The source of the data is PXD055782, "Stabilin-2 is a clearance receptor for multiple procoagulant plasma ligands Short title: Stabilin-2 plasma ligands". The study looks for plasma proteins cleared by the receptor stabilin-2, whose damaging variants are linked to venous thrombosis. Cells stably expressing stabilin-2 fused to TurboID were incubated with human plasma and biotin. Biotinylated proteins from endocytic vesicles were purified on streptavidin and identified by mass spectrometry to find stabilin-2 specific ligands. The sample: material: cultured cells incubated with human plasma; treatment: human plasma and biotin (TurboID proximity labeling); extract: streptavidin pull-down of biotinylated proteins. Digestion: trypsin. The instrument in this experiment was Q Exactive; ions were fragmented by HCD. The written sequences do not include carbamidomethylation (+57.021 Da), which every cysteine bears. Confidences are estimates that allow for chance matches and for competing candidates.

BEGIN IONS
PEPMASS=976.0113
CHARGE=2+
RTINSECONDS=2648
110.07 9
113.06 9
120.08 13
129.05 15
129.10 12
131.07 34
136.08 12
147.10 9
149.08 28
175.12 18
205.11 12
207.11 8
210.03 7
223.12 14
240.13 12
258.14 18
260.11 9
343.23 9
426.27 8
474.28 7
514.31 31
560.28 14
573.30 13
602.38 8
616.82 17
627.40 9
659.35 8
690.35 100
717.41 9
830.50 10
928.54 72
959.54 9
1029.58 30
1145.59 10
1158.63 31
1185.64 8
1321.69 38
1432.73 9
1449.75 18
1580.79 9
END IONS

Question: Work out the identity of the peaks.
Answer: 928.54 (y8) | 1321.69 (y11) | 514.31 (y4) | 1158.63 (y10) | 1029.58 (y9) | 1449.75 (y12) | 175.12 (y1) | 258.14 (b3) | 120.08 (immonium F) | 136.08 (immonium Y) | 240.13 (b3-H2O) | 627.40 (y5) | 1580.79 (y13) | 1432.73 (y12-NH3) | 260.11 (internal MQ)

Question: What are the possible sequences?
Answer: LGSLMQYETPGFLPNKR (0.99)